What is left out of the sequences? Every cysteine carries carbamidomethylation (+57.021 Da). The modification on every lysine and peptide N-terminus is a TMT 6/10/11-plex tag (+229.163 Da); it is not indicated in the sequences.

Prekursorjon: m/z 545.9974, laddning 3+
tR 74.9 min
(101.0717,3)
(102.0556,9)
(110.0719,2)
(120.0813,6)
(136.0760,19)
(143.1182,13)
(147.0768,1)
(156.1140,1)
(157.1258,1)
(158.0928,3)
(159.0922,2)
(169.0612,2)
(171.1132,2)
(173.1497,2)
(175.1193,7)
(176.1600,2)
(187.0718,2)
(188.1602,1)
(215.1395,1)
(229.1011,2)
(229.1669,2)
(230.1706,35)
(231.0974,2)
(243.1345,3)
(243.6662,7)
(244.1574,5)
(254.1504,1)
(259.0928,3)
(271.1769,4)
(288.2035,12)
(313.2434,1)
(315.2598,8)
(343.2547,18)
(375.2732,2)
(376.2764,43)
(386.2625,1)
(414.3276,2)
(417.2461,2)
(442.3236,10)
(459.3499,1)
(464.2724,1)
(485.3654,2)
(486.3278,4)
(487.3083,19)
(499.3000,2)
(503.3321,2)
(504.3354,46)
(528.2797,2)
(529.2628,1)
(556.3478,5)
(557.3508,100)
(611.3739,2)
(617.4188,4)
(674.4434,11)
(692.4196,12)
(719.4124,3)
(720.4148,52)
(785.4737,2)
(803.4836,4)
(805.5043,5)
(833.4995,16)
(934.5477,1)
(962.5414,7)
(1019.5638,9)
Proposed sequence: LVDYLEGIQK, probability 0.99
PTMs: only the fixed ones | Molecular formula: C70[13C]8H128N14[15N]2O21 | Precursor error: +3.3 ppm | Bonds covered: 9 of 9 | From protein: Cytochrome c oxidase assembly factor 7 (Coa7, Q921H9) | Protein positions: 40-49 | Taxon: Mus musculus | Order taken from the database: none
Identified fragments: Q immonium 101.07 | E immonium 102.06 | Y immonium 136.08 | GI-CO internal 143.12 | EG-H2O internal 169.06 | GI internal 171.11 | EG internal 187.07 | LE-CO internal 215.14 | tag ion 230.17 | LE internal 243.13 | y2-NH3 2+ 244.16 | a1 315.26 | b1 343.25 | y1 376.28 | a2 414.33 | b2 442.32 | y2-H2O 486.33 | y2-NH3 487.31 | y2 504.34 | b3 557.35 | y3 617.42 | y4 674.44 | a4 692.42 | b4 720.41 | y5-H2O 785.47 | y5 803.48 | a5 805.50 | b5 833.50 | a6 934.55 | b6 962.54 | b7 1019.56

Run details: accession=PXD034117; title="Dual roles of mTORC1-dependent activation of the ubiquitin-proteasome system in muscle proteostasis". The sample is from Mus musculus. Sample details: material: skeletal muscle. The proteins underwent trypsin digestion. Tandem mass spectra were obtained on Q Exactive HF.